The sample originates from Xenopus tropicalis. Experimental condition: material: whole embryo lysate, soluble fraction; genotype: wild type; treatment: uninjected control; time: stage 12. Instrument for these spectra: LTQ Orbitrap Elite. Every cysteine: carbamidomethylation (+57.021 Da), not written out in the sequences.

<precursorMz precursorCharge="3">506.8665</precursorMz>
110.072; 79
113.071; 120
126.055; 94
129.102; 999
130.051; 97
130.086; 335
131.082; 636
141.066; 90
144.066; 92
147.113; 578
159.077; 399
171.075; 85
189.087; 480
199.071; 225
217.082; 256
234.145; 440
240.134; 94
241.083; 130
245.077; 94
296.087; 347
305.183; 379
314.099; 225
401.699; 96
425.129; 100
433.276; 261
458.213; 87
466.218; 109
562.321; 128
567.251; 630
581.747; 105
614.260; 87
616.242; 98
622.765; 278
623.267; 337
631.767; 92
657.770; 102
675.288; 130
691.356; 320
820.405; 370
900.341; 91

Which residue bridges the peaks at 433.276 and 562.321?
The residue mass of glutamate (E) is 129.043, which matches the gap of 129.045.

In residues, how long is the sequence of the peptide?
13 residues in total.

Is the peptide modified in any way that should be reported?
Reportable modification: yes; phosphorylation on S4.

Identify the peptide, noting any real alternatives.
ASES[+79.9663]DEEEEKASK [0.99]

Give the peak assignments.
129.102 y1-H2O
130.086 y1-NH3
131.082 a2
141.066 b2-H2O
147.113 y1
159.077 b2
189.087 SE-CO internal
199.071 SE-H2O internal
217.082 SE internal
234.145 y2
245.077 DE internal
305.183 y3
401.699 y7-H2O²⁺
433.276 y4
466.218 y8-H2O²⁺
562.321 y5
567.251 y10-H3PO4²⁺
616.242 y10²⁺
675.288 y12-H3PO4²⁺
820.405 y7